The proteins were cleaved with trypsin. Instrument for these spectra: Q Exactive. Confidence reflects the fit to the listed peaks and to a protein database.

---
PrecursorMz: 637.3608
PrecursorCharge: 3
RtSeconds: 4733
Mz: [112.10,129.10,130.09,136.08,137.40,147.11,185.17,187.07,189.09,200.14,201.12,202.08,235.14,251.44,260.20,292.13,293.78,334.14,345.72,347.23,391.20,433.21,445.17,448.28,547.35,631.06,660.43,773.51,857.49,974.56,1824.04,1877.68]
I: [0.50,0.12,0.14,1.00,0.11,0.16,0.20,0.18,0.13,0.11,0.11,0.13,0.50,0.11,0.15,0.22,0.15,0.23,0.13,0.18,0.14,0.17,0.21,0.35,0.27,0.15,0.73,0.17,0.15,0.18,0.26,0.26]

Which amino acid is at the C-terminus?
Lysine [K].

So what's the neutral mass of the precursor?
Take the m/z, subtract 1.00728, multiply what remains by 3, and you get 1909.061 Da.

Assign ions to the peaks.
147.11: y1
260.20: y2
347.23: y3
448.28: y4
547.35: y5
660.43: y6
773.51: y7
391.20: b3
129.10: y1-H2O
130.09: y1-NH3
235.14: a2
187.07: int GE
189.09: int TS
201.12: int LS
202.08: int SN
292.13: int YQ
334.14: int FGE
433.21: int FGEV
136.08: imm Y

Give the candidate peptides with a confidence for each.
1. VYQFGEVLSNILVTSLK - near certain, 99%

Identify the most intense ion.
The ion observed at m/z 136.08 is imm Y. It represents the immonium ion of tyrosine.

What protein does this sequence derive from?
DNA ligase (ligA, S5ZVM5, Treponema pedis), residues 523 to 539.

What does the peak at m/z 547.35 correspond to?
You are looking at y5 at m/z 547.35, which corresponds to the last 5 residues (VTSLK), charge 1+.